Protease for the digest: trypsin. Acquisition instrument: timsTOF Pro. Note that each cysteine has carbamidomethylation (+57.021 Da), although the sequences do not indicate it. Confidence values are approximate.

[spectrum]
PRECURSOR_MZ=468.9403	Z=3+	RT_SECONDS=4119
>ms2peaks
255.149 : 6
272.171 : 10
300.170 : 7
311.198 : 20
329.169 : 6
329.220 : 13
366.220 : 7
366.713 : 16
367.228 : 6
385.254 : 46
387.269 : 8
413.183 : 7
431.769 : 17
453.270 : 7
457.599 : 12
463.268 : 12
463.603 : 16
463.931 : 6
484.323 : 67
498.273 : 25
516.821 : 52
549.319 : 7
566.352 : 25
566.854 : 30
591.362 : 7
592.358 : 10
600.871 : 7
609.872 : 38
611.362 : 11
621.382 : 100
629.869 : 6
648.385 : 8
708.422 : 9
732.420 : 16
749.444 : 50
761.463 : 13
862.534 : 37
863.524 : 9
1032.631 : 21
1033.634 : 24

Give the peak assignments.
272.171 y2 +PR | 385.254 y3 +L | 484.323 y4 +V | 621.382 y5 +H | 311.198 y5^2+ | 749.444 y6 +Q | 862.534 y7 +L | 431.769 y7^2+ | 1032.631 y9 +GL | 516.821 y9^2+ | 566.352 y10^2+ +V | 609.872 y11^2+ +S | 255.149 y2-NH3 | 732.420 y6-NH3 | 366.713 y6-NH3^2+ | 600.871 y11-H2O^2+ | 463.268 precursor-NH3^3+ | 463.603 precursor-NH3^3+ 13C | 566.854 y10^2+ 13C | 1033.634 y9 13C

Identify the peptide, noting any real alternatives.
WSVGLLQHVLPR (99%)

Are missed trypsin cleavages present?
Missed sites: 0.

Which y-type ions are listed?
y2, y3, y4, y5, y6, y7, y9, y10 and y11.

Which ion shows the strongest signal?
m/z: 621.382 | Ion: y5 | Description: the last 5 residues (HVLPR), charge 1+

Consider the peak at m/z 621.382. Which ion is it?
Peak at m/z 621.382, assigned y5: the last 5 residues (HVLPR), charge 1+.